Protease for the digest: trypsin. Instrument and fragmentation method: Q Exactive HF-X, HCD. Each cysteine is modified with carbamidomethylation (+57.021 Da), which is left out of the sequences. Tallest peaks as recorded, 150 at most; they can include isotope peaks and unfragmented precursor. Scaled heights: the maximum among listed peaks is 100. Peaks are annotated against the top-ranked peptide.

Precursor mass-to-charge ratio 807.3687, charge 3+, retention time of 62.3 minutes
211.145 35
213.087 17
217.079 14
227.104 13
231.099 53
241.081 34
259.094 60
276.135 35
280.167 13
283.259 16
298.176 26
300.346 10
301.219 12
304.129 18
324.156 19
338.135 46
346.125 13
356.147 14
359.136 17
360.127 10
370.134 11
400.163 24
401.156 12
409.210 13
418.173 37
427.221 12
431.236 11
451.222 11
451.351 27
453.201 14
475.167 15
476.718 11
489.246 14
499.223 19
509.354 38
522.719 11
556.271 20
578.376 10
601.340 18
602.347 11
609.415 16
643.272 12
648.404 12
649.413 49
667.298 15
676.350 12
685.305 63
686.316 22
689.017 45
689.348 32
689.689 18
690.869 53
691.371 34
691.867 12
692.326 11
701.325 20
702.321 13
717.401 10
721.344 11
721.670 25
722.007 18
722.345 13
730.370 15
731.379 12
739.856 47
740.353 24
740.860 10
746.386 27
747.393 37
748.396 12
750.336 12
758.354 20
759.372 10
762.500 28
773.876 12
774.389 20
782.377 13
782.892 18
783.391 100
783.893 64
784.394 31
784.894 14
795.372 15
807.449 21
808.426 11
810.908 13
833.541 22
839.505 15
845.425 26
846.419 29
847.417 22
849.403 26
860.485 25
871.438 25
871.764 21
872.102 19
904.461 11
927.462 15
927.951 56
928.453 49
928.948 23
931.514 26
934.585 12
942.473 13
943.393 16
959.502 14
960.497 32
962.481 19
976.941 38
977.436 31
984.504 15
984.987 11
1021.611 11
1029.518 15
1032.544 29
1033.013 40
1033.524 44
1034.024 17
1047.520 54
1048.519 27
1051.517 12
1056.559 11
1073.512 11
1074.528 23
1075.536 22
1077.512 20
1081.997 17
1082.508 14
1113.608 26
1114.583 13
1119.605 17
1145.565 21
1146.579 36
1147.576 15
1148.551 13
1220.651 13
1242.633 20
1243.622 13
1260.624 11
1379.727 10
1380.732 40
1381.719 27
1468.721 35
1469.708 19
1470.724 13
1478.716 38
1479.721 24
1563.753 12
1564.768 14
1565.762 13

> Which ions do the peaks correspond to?
283.26 = y(2) +K[+4.0251]K[+4.0251], 509.35 = y(4) +PE, 676.35 = y(5) +S[+79.9663], 747.39 = y(6) +A, 860.49 = y(7) +I, 931.51 = y(8) +A, 1032.54 = y(9) +T, 1119.61 = y(10) +S, 1220.65 = y(11) +T, 721.34 = y(19)^3, 259.09 = b(2) +EE, 356.15 = b(3) +P, 556.27 = b(5) +LS, 685.31 = b(6) +E, 943.39 = b(8) +EE, 578.38 = y(5)-H3PO4, 649.41 = y(6)-H3PO4, 730.37 = y(6)-NH3, 762.50 = y(7)-H3PO4, 833.54 = y(8)-H3PO4, 934.59 = y(9)-H3PO4, 1021.61 = y(10)-H3PO4, 1379.73 = y(13)-H3PO4, 795.37 = y(14)-NH3^2, 927.46 = y(17)-H3PO4^2, 241.08 = b(2)-H2O, 338.14 = b(3)-H2O, 451.22 = b(4)-H2O, 667.30 = b(6)-H2O, 231.10 = a(2), 280.17 = int(PLS-H2O), 298.18 = int(PLS), 346.13 = int(SEE), 427.22 = int(EPLS), 475.17 = int(SEEE), 731.38 = y(6)-NH3 13C, 748.40 = y(6) 13C

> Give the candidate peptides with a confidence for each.
EEPLSEEEPCTSTAIAS[+79.9663]PEK[+4.0251]K[+4.0251]
Estimated confidence: 0.90